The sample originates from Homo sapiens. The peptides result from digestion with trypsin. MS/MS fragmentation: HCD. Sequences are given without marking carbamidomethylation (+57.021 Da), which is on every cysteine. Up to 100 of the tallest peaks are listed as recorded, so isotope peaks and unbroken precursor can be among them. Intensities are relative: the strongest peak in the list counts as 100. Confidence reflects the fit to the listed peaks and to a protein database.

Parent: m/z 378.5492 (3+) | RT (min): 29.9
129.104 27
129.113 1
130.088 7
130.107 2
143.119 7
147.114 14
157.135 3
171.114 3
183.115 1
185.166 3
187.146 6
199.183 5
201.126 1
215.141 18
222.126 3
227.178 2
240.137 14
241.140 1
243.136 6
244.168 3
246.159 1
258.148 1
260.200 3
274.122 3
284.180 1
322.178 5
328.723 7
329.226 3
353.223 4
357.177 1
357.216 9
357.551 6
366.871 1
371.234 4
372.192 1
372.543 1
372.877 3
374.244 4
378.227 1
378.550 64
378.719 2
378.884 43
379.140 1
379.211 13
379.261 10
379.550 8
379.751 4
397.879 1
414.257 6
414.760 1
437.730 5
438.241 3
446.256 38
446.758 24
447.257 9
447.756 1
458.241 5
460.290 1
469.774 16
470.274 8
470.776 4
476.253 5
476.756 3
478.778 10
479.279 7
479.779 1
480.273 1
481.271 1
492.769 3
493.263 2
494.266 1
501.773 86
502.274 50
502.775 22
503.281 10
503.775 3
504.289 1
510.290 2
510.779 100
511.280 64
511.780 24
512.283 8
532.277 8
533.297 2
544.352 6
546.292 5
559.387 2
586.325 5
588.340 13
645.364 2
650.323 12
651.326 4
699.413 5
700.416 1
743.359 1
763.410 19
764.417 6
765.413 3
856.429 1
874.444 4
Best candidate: LEKIM[+15.9949]ENLK
Probability correct: 0.99
Other contenders: none found
Molecular formula: C49H88N12O16S
Calculated monoisotopic mass: 1132.6162 Da
Measured neutral mass: 1132.626 Da
Assigned peaks: 129.10 is y1-18, 130.09 is y1-17, 130.11 is y1-18+i, 147.11 is y1, 215.14 is a2, 240.14 is int EK-18, 241.14 is int EK-18+i, 243.14 is b2, 258.15 is int EK, 260.20 is y2, 353.22 is b3-18, 357.22 is y3-17, 371.23 is b3, 372.19 is b6-17(2+), 372.54 is precursor-18(3+), 372.88 is precursor-17(3+), 374.24 is y3, 378.55 is precursor(3+), 378.88 is precursor(3+)+i, 414.26 is y7-64(2+), 414.76 is y7-64(2+)+i, 437.73 is b7(2+), 446.26 is y7(2+), 446.76 is y7(2+)+i, 447.26 is y7(2+)+2i, 447.76 is y7(2+)+3i, 478.78 is y8-64(2+), 479.28 is y8-64(2+)+i, 479.78 is y8-64(2+)+2i, 501.77 is y8-18(2+), 502.27 is y8-18(2+)+i, 502.78 is y8-18(2+)+2i, 503.28 is y8-18(2+)+3i, 510.78 is y8(2+), 511.28 is y8(2+)+i, 511.78 is y8(2+)+2i, 512.28 is y8(2+)+3i, 586.33 is y5-64, 650.32 is y5, 651.33 is y5+i, 699.41 is y6-64, 700.42 is y6-64+i, 763.41 is y6, 764.42 is y6+i, 856.43 is b7-18, 874.44 is b7